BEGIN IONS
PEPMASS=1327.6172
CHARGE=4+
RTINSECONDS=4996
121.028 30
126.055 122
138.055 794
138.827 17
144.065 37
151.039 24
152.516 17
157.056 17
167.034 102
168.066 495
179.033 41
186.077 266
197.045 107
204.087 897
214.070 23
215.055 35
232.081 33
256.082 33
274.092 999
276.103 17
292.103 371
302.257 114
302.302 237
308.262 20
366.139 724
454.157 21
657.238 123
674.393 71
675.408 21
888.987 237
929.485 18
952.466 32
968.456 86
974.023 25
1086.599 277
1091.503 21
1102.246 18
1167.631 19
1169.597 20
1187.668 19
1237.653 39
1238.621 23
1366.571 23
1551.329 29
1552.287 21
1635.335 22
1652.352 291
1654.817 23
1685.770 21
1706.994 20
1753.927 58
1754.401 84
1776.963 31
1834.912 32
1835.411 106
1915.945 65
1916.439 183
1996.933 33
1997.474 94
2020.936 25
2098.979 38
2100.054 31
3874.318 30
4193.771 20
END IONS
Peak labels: no assignments
Best match: none found

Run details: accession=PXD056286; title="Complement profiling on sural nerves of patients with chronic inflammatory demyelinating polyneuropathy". This one is from Homo sapiens. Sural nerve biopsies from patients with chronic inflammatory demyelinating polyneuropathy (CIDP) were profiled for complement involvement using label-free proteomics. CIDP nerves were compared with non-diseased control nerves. Conditions of this sample: material: sural nerve. The enzyme used for digestion was trypsin. Fragmentation by HCD; spectra measured on Q Exactive HF.